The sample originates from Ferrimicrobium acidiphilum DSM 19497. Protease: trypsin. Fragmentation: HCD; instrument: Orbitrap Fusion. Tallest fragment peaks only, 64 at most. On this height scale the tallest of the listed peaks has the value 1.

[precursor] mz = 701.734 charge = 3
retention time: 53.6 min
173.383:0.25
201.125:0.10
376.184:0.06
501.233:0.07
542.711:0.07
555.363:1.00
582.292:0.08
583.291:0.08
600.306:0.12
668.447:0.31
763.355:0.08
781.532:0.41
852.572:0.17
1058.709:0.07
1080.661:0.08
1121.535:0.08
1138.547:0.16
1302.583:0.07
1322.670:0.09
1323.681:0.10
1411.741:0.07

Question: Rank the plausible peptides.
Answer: EVNTGVYIFDLALLPVAIR (prob. 99%)

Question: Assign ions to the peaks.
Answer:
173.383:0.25 unknown
201.125:0.10 a(2)
376.184:0.06 unknown
501.233:0.07 b(5)
542.711:0.07 unknown
555.363:1.00 y(5)
582.292:0.08 b(6)-H2O
583.291:0.08 unknown
600.306:0.12 b(6)
668.447:0.31 y(6)
763.355:0.08 unknown
781.532:0.41 y(7)
852.572:0.17 y(8)
1058.709:0.07 unknown
1080.661:0.08 unknown
1121.535:0.08 unknown
1138.547:0.16 b(10)
1302.583:0.07 unknown
1322.670:0.09 b(12)
1323.681:0.10 b(12) isotope
1411.741:0.07 unknown

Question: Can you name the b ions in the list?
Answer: b5, b6, b10 and b12.

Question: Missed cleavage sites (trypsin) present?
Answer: Missed cleavages: none.